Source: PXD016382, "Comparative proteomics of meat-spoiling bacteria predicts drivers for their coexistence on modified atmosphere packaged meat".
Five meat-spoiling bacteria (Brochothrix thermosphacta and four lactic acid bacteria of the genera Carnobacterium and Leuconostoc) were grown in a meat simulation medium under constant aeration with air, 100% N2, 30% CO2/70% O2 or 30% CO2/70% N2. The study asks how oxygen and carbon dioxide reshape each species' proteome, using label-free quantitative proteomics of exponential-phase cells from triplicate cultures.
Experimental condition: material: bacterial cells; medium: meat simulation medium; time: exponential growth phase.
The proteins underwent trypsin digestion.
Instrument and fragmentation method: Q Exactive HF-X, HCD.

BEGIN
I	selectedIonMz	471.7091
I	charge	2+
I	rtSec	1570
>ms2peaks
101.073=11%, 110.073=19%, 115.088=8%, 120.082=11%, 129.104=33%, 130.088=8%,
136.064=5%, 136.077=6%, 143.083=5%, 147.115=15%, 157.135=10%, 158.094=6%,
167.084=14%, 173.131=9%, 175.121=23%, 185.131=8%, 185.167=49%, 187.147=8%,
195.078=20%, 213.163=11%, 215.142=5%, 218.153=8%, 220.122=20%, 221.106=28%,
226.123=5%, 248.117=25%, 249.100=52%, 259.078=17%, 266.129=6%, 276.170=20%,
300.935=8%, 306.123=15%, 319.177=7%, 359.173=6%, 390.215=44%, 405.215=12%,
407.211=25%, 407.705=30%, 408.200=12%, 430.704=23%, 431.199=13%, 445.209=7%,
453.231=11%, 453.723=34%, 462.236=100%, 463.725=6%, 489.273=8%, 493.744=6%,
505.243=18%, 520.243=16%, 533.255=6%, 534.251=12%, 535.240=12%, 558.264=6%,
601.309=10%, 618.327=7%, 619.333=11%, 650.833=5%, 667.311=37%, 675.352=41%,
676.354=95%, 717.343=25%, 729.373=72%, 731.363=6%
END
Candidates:
#1 QM[Oxidation]FDETR	probable, 90%
Calculated mass: 941.3913 Da; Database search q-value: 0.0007; Neutral mass: 941.404 Da
Interpreted peaks: 101.073: a1, 120.082: F immonium, 158.094: y1-NH3, 175.121: y1, 259.078: b2-NH3, 276.170: y2, 359.173: b3-CH4SO, 405.215: y3, 520.243: y4, 667.311: y5